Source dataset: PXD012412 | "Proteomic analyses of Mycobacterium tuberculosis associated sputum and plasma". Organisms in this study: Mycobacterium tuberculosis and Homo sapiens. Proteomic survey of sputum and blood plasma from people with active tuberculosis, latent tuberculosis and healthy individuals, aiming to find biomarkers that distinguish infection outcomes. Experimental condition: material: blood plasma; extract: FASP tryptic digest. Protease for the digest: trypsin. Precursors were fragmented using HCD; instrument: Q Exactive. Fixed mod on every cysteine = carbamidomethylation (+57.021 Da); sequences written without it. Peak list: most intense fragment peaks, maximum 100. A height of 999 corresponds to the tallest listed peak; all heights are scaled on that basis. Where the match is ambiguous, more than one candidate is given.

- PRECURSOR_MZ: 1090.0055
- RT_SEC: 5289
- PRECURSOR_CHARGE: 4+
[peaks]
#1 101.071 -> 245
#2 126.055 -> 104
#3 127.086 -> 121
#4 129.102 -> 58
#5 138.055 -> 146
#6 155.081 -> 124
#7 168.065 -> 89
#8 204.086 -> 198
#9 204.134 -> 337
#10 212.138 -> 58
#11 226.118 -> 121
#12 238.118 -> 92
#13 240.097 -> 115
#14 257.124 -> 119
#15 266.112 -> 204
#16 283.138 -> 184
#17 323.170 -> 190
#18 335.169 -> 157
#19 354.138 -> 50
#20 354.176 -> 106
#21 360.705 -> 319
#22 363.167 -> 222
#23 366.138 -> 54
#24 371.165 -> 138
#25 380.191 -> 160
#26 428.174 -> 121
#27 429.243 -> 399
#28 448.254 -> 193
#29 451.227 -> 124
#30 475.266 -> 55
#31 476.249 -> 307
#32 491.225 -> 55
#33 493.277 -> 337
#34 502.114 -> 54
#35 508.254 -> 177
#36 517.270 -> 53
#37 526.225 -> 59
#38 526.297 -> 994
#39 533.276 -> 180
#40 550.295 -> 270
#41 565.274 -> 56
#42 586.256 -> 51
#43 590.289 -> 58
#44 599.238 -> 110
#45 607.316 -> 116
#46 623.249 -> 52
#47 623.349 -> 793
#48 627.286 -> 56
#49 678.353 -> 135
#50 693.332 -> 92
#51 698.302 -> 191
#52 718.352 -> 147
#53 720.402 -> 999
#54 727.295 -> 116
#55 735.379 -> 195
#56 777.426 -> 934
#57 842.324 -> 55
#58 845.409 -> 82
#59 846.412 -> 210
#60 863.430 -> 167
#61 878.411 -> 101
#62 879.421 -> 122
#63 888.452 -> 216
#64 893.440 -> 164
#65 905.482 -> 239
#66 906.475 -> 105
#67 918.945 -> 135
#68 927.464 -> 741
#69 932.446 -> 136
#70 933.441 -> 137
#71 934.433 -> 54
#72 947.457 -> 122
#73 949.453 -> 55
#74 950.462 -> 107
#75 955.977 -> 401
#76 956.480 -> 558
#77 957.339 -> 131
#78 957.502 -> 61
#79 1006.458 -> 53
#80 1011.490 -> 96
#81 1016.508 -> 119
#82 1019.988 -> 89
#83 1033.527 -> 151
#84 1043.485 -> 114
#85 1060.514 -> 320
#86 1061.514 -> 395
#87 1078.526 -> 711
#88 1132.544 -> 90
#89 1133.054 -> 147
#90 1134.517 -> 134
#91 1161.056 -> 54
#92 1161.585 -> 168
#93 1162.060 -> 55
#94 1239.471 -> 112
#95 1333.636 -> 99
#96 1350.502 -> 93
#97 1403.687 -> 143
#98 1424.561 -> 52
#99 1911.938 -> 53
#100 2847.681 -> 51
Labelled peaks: none made
Assignment: not identified
Neutral mass: 4355.993 Da